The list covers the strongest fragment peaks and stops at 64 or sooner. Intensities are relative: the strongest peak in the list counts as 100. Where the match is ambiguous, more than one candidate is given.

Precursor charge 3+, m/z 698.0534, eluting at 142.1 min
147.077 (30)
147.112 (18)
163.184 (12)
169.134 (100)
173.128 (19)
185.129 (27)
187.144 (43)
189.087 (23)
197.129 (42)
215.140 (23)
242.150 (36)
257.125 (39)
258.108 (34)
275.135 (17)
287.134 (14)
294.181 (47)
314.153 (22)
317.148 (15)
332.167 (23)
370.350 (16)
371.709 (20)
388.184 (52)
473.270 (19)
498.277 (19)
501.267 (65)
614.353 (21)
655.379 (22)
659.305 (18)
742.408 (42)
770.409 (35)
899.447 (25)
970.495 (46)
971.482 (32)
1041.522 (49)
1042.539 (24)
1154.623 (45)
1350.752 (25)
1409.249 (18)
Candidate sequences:
1) TSQAILQPVLAAEDFTIFK, probability 0.99
Precursor error: +6.3 ppm; Intensity explained: 71%; Backbone bonds with an ion: 14 of 18; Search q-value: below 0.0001; Protein: Cilia- and flagella-associated protein 36 (Cfap36, Q8C6E0); Location: 92-110; Species: Mus musculus
Peak identities:
- y1, 147.112
- PV-CO internal, 169.134
- AI internal, 185.129
- TI-CO internal, 187.144
- b2, 189.087
- PV internal, 197.129
- TI internal, 215.140
- LQ internal, 242.150
- SQA internal, 287.134
- y2, 294.181
- b3, 317.148
- b4, 388.184
- a5, 473.270
- b5, 501.267
- b6, 614.353
- y5, 655.379
- b7, 742.408
- y6, 770.409
- y7, 899.447
- y8, 970.495
- y9, 1041.522
- y10, 1154.623
- y12, 1350.752

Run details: Sample origin: Mus musculus. Digestion of the proteins employed trypsin. The instrument in this experiment was Q Exactive Plus; ions were fragmented by HCD.